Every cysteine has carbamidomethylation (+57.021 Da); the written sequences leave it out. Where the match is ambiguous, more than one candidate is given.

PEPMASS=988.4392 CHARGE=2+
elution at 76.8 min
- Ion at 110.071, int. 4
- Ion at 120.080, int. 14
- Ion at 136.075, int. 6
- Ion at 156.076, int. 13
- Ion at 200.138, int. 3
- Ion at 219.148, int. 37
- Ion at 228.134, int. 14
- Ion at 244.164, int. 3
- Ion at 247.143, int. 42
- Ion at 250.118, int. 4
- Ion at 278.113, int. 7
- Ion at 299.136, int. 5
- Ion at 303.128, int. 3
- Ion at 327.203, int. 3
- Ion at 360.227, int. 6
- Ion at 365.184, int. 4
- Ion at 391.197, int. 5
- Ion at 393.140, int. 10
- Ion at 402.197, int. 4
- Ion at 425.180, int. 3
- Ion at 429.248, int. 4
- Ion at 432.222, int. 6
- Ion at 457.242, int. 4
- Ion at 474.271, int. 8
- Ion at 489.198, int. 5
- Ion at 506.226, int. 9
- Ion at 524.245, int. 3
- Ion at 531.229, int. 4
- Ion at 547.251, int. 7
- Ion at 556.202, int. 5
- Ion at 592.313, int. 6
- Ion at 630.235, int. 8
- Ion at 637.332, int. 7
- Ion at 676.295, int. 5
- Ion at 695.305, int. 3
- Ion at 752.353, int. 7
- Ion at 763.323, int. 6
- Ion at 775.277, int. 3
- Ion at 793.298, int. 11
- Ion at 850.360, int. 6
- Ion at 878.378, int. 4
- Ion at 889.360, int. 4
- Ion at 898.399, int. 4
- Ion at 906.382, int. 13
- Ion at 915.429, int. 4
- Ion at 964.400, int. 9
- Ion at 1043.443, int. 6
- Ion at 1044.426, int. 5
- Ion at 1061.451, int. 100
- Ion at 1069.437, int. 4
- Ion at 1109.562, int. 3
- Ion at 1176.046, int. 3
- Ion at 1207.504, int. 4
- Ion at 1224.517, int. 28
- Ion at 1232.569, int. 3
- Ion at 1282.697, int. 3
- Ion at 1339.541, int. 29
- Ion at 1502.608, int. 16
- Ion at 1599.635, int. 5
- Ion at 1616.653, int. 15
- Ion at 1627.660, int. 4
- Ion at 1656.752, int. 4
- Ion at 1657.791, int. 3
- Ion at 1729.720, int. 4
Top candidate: FVINYDYPNSSEDYIH
Assignment confidence: 99%
Chemical formula: C91H122N20O30
Mass error: +0.1 ppm
Bonds covered: 13 of 15
Protein's organism: Homo sapiens
Measured neutral mass: 1974.864 Da
Termini: one end was not made by the enzyme
Peak identities: immonium H 110.071; immonium F 120.080; immonium Y 136.075; y1 156.076; int(IN-CO) 200.138; a2 219.148; int(IN) 228.134; b2 247.143; int(NY-CO) 250.118; int(NY) 278.113; int(PNS) 299.136; int(VIN) 327.203; b3 360.227; int(INY) 391.197; int(NYD) 393.140; y3 432.222; b4-NH3 457.242; b4 474.271; int(INYD) 506.226; y9^2 531.229; y4 547.251; int(NYDY) 556.202; int(PNSSED) 630.235; b5 637.332; y5 676.295; b6 752.353; y6 763.323; y7 850.360; b7-NH3 898.399; y15-NH3^2 906.382; b7 915.429; y8 964.400; y9-H2O 1043.443; y9-NH3 1044.426; y9 1061.451; y10-NH3 1207.504; y10 1224.517; y11 1339.541; y12 1502.608; y13-NH3 1599.635; y13 1616.653; y14 1729.720

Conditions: The sample was sourced from Homo sapiens. The sample: strain: IM-9; material: cells; genotype: overexpression of HA-PTTG1; treatment: anti-HA immunoprecipitation (bait HA-PTTG1); extract: anti-HA agarose immunoprecipitate, SDS-PAGE gel bands. Protease: trypsin. Mass spectrometer LTQ Orbitrap, fragmentation HCD.